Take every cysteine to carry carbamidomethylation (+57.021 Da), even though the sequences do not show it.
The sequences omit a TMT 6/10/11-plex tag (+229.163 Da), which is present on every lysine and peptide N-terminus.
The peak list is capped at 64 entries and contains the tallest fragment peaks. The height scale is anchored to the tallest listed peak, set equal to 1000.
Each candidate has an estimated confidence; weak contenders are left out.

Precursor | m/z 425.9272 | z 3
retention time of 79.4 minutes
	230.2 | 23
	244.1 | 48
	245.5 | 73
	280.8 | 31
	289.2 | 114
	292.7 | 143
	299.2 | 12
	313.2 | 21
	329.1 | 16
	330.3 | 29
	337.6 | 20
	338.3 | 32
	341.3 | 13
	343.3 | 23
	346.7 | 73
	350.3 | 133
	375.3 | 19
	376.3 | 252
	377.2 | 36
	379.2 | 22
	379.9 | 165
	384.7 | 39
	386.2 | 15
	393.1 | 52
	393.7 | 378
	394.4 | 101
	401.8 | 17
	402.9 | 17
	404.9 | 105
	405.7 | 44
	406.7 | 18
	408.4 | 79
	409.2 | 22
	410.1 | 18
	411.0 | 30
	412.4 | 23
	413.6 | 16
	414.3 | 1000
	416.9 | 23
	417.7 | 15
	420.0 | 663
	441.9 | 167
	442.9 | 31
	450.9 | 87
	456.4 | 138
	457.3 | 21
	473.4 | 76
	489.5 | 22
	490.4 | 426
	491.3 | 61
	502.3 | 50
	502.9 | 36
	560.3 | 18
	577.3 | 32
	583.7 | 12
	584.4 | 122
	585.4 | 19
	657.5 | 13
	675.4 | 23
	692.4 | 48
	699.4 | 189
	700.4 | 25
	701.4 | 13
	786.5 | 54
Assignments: y(3)(2+) at 289.2, b(3)(2+) at 292.7, b(1) at 343.3, y(4)(2+) at 346.7, b(4)(2+) at 350.3, y(1) at 376.3, y(1) iso1 at 377.2, b(5)(2+) at 393.7, p-H2O(3+) at 420.0, b(6)-H2O(2+) at 441.9, b(6)(2+) at 450.9, b(2) at 456.4, b(2) iso1 at 457.3, y(2) at 490.4, y(2) iso1 at 491.3, y(3) at 577.3, b(3) at 584.4, b(3) iso1 at 585.4, y(4) at 692.4, b(4) at 699.4, b(4) iso1 at 700.4, b(5) at 786.5
Candidate sequences: {"IIQDSNK": "highly likely, 85%", "LLQDSNK": "less likely, 15%"}
Modified residues: only the fixed ones
Precursor mass error: -0.2 ppm
Matched intensity: 57%
Bonds covered: 6 of 6
Precursor neutral mass: 1274.760 Da
Residues the ladder does not order: none

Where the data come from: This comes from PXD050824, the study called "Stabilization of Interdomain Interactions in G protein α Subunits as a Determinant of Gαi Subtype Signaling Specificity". Organism of origin: Homo sapiens. Digestion: trypsin. Precursors were fragmented using CID; instrument: Orbitrap Fusion. Fragment m/z values are accurate only to about 0.5.